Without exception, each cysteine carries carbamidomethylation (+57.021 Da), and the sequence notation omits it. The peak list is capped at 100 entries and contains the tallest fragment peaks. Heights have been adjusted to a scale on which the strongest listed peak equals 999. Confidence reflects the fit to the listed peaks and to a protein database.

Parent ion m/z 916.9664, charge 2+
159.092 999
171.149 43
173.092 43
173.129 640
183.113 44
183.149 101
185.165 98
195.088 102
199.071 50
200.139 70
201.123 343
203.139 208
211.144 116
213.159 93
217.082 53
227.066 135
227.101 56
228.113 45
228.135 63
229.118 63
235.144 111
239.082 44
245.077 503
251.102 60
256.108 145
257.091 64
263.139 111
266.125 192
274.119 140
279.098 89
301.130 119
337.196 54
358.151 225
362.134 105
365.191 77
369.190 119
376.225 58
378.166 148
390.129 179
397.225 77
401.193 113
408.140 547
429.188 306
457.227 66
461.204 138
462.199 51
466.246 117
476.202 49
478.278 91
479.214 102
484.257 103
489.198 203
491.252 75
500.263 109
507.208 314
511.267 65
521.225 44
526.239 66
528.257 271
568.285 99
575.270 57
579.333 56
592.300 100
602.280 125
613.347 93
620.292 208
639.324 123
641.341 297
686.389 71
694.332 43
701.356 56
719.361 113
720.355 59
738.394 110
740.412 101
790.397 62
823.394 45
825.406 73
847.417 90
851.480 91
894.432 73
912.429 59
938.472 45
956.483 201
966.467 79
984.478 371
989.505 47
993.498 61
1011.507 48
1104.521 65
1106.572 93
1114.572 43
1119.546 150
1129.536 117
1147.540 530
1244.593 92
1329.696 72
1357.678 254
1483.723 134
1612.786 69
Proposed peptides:
1. EDYVLVAGHYPIWSIA (confidence 99%)
Chemical formula: C88H125N19O24; Calculated mass: 1831.9145 Da; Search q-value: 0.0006; Source protein: Tartrate-resistant acid phosphatase type 5 (ACP5, F6WFF6); Protein's organism: Equus caballus; Peptide ends: one end was not made by the enzyme; Order not fixed by the main ion series: E1-D2, W13-S14, I15-A16
Annotated peaks: 203.139 = y2, 686.389 = y6, 1114.572 = y10, 245.077 = b2, 408.140 = b3, 507.208 = b4, 620.292 = b5, 719.361 = b6, 790.397 = b7, 847.417 = b8, 984.478 = b9, 1147.540 = b10, 1244.593 = b11, 1357.678 = b12, 227.066 = b2-H2O, 390.129 = b3-H2O, 489.198 = b4-H2O, 602.280 = b5-H2O, 701.356 = b6-H2O, 966.467 = b9-H2O, 1129.536 = b10-H2O, 1612.786 = b14-H2O, 217.082 = a2, 479.214 = a4, 592.300 = a5, 956.483 = a9, 1119.546 = a10, 173.129 = SI-CO internal, 183.113 = SI-H2O internal, 183.149 = PI-CO internal, 185.165 = VL-CO internal, 195.088 = GH internal, 201.123 = SI internal, 211.144 = PI internal, 213.159 = VL internal, 228.135 = VAG internal, 235.144 = YV-CO internal, 251.102 = DY-CO internal, 256.108 = WS-H2O internal, 263.139 = YV internal, 266.125 = AGH internal, 274.119 = WS internal, 279.098 = DY internal, 301.130 = HY internal, 358.151 = GHY internal, 365.191 = VAGH internal, 376.225 = YVL internal, 378.166 = DYV internal, 397.225 = PIW internal, 429.188 = AGHY internal, 484.257 = PIWS internal, 491.252 = DYVL internal, 511.267 = HYPI internal, 159.092 = imm W

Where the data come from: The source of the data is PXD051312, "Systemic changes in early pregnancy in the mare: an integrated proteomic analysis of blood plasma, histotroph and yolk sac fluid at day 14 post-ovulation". Sampled organism(s): Equus caballus. Protease: trypsin. Tandem mass spectra were obtained by HCD.